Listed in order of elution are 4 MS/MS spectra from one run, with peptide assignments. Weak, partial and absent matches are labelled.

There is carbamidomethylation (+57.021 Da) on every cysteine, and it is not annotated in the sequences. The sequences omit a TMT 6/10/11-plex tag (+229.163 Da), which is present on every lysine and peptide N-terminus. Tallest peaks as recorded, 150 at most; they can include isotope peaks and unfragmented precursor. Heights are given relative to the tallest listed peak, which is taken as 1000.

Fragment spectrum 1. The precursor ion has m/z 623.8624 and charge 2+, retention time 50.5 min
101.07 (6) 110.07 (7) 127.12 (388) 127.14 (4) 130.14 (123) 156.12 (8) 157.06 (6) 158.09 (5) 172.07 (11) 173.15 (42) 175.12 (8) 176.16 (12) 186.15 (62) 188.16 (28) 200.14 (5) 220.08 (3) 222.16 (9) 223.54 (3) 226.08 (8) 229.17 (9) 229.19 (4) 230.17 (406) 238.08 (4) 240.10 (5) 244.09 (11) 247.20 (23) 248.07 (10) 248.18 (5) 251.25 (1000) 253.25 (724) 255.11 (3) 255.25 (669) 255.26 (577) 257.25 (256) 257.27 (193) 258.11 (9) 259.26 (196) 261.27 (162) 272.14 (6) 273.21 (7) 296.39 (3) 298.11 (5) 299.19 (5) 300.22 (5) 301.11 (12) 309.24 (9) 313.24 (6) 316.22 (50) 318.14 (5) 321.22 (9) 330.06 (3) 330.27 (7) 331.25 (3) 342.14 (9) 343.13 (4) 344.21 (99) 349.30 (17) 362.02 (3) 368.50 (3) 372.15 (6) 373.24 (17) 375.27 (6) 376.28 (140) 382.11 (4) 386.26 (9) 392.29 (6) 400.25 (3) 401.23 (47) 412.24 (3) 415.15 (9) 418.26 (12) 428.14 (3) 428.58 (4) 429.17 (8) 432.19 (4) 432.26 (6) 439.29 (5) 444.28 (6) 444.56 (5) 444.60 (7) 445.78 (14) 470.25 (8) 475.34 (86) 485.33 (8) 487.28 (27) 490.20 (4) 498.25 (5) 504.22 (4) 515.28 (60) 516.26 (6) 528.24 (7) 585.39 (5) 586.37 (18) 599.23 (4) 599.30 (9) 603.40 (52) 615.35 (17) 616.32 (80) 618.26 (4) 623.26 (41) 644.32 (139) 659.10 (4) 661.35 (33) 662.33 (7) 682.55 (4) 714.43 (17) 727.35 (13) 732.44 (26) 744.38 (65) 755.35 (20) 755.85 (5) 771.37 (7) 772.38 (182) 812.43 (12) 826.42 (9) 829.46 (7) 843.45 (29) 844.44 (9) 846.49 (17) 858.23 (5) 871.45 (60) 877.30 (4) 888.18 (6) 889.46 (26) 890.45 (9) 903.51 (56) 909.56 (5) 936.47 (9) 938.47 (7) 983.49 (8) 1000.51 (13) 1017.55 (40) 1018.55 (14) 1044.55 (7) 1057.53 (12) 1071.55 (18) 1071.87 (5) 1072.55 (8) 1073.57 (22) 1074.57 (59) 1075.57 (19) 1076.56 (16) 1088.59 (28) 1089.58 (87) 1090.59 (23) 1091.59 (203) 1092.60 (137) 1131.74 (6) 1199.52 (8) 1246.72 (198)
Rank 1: NGNEQVK
Posterior probability: 0.99
PTMs: only the fixed ones
Bonds covered: 6 of 6
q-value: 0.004
Source protein: Vitellinogen open beta-sheet domain-containing protein (MGAL_10B011716, A0A8B6HL13)
Peptide ends: one end was not made by the enzyme
Residues whose order the peaks leave open: none
Fragment annotation:
y(1)	376.28
y(2)	475.34
y(3)	603.40
y(4)	732.44
y(5)	846.49
y(6)	903.51
b(1)	344.21
b(2)	401.23
b(3)	515.28
b(4)	644.32
b(5)	772.38
b(6)	871.45
y(3)-H2O	585.39
y(3)-NH3	586.37
y(4)-H2O	714.43
y(5)-NH3	829.46
b(3)-NH3	498.25
b(5)-NH3	755.35
a(1)	316.22
a(2)	373.24
a(3)	487.28
a(4)	616.32
a(5)	744.38
a(6)	843.45
precursor-NH3^2	615.35
precursor	1246.72
Q immonium	101.07
tag ion	230.17
reporter	127.12
reporter	130.14

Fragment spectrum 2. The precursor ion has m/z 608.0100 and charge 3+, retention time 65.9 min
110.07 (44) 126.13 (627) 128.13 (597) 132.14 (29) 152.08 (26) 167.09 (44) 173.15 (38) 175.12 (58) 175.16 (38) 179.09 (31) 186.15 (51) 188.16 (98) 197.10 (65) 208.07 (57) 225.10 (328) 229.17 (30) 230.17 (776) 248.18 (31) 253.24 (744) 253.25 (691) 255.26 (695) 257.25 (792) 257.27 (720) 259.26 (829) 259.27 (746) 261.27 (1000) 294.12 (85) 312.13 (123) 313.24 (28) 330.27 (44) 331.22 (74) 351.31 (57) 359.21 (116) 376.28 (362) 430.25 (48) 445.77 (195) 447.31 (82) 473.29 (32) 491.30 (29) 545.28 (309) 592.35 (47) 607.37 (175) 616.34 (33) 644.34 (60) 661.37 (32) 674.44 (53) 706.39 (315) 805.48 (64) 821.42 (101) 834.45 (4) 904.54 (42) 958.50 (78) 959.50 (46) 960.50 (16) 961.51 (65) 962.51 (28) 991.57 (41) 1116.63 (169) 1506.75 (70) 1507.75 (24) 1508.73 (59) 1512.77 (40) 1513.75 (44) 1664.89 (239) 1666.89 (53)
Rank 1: EADVKN[+0.9840]NTDK
Posterior probability: 0.90
PTMs: deamidation on N6
Bonds covered: 9 of 9
Source protein: Cytochrome b5 (MGAL_10B048882, A0A8B6BJ68)
Residues whose order the peaks leave open: none
Fragment annotation:
y(1)	376.28
y(2)	491.30
y(3)	592.35
y(4)	706.39
y(5)	821.42
b(1)	359.21
b(2)	430.25
b(3)	545.28
b(4)	644.34
b(6)	1116.63
y(2)-H2O	473.29
a(1)	331.22
tag ion	230.17
reporter	126.13
reporter	128.13

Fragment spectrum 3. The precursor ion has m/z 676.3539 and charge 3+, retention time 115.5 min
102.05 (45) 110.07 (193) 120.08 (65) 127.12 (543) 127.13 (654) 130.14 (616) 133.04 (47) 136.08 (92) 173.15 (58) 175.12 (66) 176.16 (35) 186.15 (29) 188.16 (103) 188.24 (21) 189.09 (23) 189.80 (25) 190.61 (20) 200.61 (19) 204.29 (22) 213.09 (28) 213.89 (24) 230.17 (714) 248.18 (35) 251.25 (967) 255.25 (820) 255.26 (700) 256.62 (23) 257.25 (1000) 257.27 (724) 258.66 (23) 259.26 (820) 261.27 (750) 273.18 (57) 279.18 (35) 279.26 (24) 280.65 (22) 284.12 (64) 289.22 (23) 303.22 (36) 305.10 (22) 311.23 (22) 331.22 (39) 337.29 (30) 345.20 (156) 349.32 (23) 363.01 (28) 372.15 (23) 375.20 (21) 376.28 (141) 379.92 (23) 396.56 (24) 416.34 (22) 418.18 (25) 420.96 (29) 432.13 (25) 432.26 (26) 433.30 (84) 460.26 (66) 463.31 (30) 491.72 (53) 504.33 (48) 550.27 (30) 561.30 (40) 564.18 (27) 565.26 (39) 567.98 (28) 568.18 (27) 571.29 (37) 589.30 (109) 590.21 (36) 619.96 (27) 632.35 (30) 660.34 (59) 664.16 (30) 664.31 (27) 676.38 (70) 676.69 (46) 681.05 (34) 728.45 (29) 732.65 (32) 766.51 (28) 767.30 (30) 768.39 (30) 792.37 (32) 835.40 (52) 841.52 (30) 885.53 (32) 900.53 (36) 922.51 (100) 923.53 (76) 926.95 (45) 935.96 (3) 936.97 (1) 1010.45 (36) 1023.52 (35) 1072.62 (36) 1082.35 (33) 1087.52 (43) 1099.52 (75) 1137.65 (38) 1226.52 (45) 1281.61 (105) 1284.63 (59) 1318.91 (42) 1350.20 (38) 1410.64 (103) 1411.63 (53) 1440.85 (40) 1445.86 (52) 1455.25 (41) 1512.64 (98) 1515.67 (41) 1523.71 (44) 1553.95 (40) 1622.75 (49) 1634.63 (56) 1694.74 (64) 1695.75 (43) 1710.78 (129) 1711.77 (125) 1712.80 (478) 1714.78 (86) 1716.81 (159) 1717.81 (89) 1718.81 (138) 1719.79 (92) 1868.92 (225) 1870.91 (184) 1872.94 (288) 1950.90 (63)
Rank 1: TEEACATLPGELAGK plus a sodium ion in place of a proton (+21.982 Da), site not determined
Posterior probability: 0.40
Fragment annotation:
y(1)	376.28
y(2)	433.30
y(3)	504.33
y(7)	922.51
b(1)	331.22
b(2)	460.26
b(3)	589.30
b(4)	660.34
b(11)	1410.64
b(12)	1523.71
b(3)-H2O	571.29
b(8)-H2O	1087.52
a(1)	303.22
a(2)	432.26
a(3)	561.30
a(4)	632.35
E immonium	102.05
C(cam) immonium	133.04
tag ion	230.17
reporter	127.12
reporter	127.13
reporter	130.14

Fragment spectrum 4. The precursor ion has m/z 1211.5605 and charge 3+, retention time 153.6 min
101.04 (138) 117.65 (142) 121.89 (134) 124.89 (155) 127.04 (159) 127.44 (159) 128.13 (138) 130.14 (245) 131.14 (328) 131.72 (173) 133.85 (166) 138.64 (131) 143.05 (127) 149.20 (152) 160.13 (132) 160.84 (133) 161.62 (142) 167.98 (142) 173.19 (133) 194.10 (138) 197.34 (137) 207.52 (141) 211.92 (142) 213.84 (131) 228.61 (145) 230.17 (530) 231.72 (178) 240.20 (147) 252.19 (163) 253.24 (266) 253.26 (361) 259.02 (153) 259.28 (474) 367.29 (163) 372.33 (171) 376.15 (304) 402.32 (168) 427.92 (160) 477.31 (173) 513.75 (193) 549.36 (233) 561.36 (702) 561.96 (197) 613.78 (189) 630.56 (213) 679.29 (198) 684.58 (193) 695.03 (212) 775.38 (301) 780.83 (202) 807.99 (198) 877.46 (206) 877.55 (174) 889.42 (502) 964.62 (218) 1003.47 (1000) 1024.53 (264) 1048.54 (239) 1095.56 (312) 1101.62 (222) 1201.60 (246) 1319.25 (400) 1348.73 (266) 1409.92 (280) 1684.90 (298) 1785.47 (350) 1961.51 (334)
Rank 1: SNTQDNNPYDAESSMQYSLYAFSNN[+0.9840]GQK
Posterior probability: 0.85
PTMs: deamidation on N25
Bonds covered: 7 of 27
Residues whose order the peaks leave open: S1-D5, P8-Y20, S23-N25, G26-K28
Fragment annotation:
y(3)	561.36
y(6)	877.46
y(7)	1024.53
y(8)	1095.56
b(5)	775.38
b(6)	889.42
b(7)	1003.47
int(PYD)	376.15
tag ion	230.17
reporter	128.13
reporter	130.14
reporter	131.14

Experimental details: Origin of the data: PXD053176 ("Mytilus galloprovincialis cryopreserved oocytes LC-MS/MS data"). Sample: Mytilus galloprovincialis. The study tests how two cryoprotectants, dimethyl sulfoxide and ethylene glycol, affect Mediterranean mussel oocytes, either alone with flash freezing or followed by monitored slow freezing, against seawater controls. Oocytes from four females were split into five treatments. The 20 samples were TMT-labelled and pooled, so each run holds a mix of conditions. Conditions of this sample: material: oocytes; multiplexed conditions: seawater control, DMSO 1.5 M, ethylene glycol 1.5 M, each cryoprotectant with flash freezing or monitored slow freezing; fraction: 3. The protease here was trypsin. MS/MS acquired on LTQ Orbitrap Elite.